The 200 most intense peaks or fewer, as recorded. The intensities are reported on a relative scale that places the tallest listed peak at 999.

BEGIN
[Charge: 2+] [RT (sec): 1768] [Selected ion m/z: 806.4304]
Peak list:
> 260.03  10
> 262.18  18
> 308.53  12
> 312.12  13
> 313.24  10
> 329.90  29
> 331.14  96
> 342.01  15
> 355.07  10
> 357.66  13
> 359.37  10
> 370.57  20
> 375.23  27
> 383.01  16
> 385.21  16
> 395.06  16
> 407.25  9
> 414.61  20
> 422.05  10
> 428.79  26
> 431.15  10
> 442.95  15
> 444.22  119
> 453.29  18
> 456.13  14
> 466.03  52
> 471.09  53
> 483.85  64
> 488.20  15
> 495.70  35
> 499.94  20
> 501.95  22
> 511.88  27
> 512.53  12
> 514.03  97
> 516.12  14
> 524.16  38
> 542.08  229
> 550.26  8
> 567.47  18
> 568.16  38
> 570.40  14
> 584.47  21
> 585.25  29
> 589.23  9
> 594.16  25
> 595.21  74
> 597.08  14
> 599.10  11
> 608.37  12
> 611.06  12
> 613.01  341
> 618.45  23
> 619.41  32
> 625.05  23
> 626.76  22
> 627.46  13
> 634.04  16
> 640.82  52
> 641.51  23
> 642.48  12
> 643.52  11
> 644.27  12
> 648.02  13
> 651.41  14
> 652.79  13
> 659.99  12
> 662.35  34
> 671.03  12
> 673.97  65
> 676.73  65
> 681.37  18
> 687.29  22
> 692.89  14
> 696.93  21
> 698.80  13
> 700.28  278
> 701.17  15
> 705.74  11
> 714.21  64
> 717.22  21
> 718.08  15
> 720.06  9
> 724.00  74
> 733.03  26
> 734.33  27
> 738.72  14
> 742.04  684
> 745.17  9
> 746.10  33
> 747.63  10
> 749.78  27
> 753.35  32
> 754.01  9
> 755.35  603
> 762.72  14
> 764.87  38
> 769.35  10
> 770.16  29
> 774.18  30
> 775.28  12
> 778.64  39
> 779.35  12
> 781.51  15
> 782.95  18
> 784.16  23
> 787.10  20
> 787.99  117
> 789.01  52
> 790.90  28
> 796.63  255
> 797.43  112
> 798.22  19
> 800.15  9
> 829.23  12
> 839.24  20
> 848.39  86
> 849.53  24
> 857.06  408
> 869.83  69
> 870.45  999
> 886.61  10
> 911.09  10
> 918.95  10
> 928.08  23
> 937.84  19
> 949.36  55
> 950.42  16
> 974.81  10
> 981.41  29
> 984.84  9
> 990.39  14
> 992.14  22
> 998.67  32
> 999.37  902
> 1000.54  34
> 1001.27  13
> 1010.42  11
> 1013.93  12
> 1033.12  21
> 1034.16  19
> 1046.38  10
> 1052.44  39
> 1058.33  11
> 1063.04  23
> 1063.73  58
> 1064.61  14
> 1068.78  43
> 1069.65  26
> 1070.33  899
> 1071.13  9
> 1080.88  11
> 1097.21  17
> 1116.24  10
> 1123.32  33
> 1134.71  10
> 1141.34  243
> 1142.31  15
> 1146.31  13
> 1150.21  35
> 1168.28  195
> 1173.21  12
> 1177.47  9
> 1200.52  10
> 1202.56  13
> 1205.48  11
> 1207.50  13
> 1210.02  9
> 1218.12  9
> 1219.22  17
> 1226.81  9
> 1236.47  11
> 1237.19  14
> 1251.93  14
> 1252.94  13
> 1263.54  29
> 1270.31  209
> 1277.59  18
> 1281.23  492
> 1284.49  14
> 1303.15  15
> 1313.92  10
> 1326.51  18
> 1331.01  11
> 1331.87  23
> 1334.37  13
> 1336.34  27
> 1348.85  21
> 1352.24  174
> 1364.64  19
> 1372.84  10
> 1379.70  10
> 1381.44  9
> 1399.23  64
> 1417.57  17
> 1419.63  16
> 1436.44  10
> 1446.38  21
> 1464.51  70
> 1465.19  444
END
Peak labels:
* 331.14 = y3
* 444.22 = y4
* 471.09 = b4
* 514.03 = a5
* 524.16 = b5-H2O
* 542.08 = b5
* 595.21 = b6-H2O
* 613.01 = b6
* 700.28 = y13++
* 742.04 = b7
* 755.35 = y7
* 857.06 = b8
* 870.45 = y8
* 981.41 = y9-H2O
* 999.37 = y9
* 1000.54 = y9 iso1
* 1070.33 = y10
* 1071.13 = y10 iso1
* 1123.32 = y11-H2O
* 1141.34 = y11
* 1142.31 = y11 iso1
* 1150.21 = b11-H2O
* 1168.28 = b11
* 1270.31 = y12
* 1281.23 = b12
* 1352.24 = b13
Possible identities:
#1 LVEEAAEDPDVIAIK (firm)
Mods: none; Formula: C71H118N16O26; Theoretical neutral mass: 1610.8403 Da; Error: +3.7 ppm; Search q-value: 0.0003; Protein match: Polyphosphate kinase (ppk, B2UQN5); Protein positions: 348-362; Protein's organism: Akkermansia muciniphila; Precursor neutral mass: 1610.846 Da

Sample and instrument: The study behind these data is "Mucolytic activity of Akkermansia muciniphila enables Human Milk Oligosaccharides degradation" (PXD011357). This one is from Akkermansia muciniphila ATCC BAA-835. Protease: trypsin. Note that the data were acquired on LTQ Orbitrap with CID fragmentation. The fragment scans are low resolution (about ±0.5 m/z).